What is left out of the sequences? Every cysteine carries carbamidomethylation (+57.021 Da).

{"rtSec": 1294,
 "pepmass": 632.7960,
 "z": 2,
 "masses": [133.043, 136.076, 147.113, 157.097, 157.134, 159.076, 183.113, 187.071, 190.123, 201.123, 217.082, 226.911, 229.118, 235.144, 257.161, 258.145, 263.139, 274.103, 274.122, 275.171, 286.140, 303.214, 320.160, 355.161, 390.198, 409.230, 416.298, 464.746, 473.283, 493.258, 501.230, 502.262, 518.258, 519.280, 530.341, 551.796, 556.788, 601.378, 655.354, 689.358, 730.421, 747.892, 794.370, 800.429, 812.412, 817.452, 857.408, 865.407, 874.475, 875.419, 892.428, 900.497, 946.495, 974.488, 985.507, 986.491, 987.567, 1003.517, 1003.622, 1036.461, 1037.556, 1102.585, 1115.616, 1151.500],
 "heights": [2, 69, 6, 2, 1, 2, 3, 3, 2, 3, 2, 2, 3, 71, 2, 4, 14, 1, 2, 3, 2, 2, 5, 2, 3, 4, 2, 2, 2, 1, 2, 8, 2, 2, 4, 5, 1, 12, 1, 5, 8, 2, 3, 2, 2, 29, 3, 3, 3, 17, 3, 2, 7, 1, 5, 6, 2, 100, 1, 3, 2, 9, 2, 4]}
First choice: IDGNAM[Dioxidation]IQDQK [0.40]
Neutral mass: 1263.577 Da
Explained peaks: 147.11 y1, 201.12 a2, 229.12 b2, 257.16 y2-H2O, 258.15 a3, 275.17 y2, 286.14 b3, 390.20 y3, 501.23 y4-NH3, 518.26 y4, 794.37 y6, 865.41 y7, 1151.50 y10

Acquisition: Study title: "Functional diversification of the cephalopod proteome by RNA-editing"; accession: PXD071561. The sample was obtained from Doryteuthis pealeii. Proteolytic enzyme: trypsin. Peptides were fragmented with HCD and the spectra were recorded on Orbitrap Exploris 480.